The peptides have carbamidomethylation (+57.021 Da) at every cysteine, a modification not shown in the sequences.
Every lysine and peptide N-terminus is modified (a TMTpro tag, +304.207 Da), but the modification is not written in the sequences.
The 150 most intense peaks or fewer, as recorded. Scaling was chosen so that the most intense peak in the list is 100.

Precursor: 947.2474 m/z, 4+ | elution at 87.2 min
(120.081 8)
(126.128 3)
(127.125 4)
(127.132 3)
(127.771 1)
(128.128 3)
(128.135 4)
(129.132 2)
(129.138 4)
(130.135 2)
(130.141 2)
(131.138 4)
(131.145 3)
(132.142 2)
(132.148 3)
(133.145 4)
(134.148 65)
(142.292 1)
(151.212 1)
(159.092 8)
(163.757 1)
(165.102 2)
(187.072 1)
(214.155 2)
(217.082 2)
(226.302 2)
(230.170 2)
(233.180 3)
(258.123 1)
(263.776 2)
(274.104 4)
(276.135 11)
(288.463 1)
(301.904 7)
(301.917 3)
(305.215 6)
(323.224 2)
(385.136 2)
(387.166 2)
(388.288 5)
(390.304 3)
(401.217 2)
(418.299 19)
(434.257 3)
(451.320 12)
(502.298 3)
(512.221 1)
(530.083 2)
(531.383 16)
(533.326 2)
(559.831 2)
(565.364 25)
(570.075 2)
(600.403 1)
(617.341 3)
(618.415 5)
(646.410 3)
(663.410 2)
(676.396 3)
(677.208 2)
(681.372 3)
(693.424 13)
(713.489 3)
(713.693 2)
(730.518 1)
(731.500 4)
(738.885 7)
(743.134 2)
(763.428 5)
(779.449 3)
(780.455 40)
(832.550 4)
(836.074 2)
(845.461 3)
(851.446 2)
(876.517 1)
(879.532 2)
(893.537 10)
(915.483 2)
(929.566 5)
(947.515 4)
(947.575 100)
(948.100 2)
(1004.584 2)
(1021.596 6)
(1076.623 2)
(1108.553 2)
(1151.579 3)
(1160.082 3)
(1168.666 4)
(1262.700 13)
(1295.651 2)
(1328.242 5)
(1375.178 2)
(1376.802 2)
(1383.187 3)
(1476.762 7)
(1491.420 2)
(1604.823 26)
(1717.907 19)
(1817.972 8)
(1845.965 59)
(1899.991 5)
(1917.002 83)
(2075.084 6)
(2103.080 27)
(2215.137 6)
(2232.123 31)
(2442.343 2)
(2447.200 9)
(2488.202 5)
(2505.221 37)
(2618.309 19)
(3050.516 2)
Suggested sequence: EVLGSATRDQDQLQAWESEGLFQISQNK
Assignment confidence: very high, 99%
Mods: only the fixed ones | Explained intensity: 70% | Bonds covered: 22 of 27 | Precursor neutral mass: 3784.960 Da | Order not fixed by the main ion series: G4-R8, E19-G20
Peak annotations: imm(F) at 120.08, tag reporter at 126.13, tag reporter at 127.13, tag reporter at 127.13, tag reporter at 128.13, tag reporter at 128.14, tag reporter at 129.13, tag reporter at 129.14, tag reporter at 130.14, tag reporter at 130.14, tag reporter at 131.14, tag reporter at 131.15, tag reporter at 132.14, tag reporter at 132.15, tag reporter at 133.15, tag reporter at 134.15, imm(W) at 159.09, internal-EG at 187.07, internal-ES at 217.08, internal-AW at 258.12, internal-SEG at 274.10, internal-FQ at 276.14, intact tag at 305.22, internal-AWE at 387.17, b1 at 434.26, y1 at 451.32, y6-H2O 2+ at 502.30, b2 at 533.33, b8 2+ at 559.83, y2 at 565.36, b9 2+ at 617.34, a3 at 618.42, b3 at 646.41, y3-NH3 at 676.40, b10 2+ at 681.37, y3 at 693.42, b11 2+ at 738.89, y4-NH3 at 763.43, y4 at 780.46, y5-NH3 at 876.52, y5 at 893.54, y6 at 1021.60, b18-NH3 2+ at 1151.58, b18 2+ at 1160.08, y7 at 1168.67, b22 2+ at 1383.19, b11 at 1476.76, b12 at 1604.82, b13 at 1717.91, a14 at 1817.97, b14 at 1845.97, b15-NH3 at 1899.99, b15 at 1917.00, a16 at 2075.08, b16 at 2103.08, b17 at 2232.12, b20-NH3 at 2488.20, b20 at 2505.22, b21 at 2618.31

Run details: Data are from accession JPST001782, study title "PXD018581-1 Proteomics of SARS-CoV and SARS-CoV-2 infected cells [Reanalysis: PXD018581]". Sample details: organism: Homo sapiens; strain: H1299; material: cells. Peptides were produced with trypsin as the protease. Measured on Q Exactive HF-X.